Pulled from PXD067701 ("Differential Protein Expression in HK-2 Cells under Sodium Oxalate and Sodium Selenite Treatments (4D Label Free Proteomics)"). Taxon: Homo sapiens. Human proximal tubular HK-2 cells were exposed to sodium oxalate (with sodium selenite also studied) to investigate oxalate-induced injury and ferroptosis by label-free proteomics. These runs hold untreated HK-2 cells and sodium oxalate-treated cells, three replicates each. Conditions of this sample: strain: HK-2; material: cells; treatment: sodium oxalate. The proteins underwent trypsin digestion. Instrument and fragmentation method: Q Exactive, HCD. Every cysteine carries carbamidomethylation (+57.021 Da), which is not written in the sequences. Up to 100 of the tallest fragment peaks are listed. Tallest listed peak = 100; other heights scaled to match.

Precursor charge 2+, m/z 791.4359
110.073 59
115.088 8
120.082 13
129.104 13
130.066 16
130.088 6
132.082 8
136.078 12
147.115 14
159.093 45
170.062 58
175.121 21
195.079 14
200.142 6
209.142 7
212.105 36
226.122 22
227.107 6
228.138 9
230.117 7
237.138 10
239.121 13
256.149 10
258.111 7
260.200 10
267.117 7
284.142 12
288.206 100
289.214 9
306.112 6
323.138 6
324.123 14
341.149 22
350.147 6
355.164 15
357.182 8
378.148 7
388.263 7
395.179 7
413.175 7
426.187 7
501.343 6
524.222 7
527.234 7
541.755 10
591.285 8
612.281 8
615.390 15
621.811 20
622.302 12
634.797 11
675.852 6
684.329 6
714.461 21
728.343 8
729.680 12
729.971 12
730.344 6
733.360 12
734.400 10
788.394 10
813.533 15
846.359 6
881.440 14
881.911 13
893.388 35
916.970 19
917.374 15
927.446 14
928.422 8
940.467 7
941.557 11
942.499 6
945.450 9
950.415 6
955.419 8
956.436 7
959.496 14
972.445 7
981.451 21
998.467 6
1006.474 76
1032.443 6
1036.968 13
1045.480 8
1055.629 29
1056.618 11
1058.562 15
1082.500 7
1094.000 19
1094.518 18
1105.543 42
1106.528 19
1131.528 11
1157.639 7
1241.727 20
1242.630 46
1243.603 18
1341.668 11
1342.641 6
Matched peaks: 129.104 is y1-H2O, 130.088 is y1-NH3, 147.115 is y1, 159.093 is immonium W, 195.079 is b2-NH3, 212.105 is b2, 260.200 is y2, 323.138 is b3-H2O, 324.123 is b3-NH3, 341.149 is b3, 388.263 is y3, 501.343 is y4, 527.234 is b4, 615.390 is y5, 714.461 is y6, 734.400 is y12^2, 813.533 is y7, 1055.629 is y9, 1241.727 is y10
Possible peptides:
1. NPEWNQVVNLQIK | firm, 99%
Mods: none
Chemical formula: C71H112N20O21
Calculated mass: 1580.8311 Da
Precursor mass error: +16.5 ppm
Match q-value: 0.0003
Protein's organism: Homo sapiens
Measured neutral mass: 1580.857 Da
Cleavage: one end was not made by the enzyme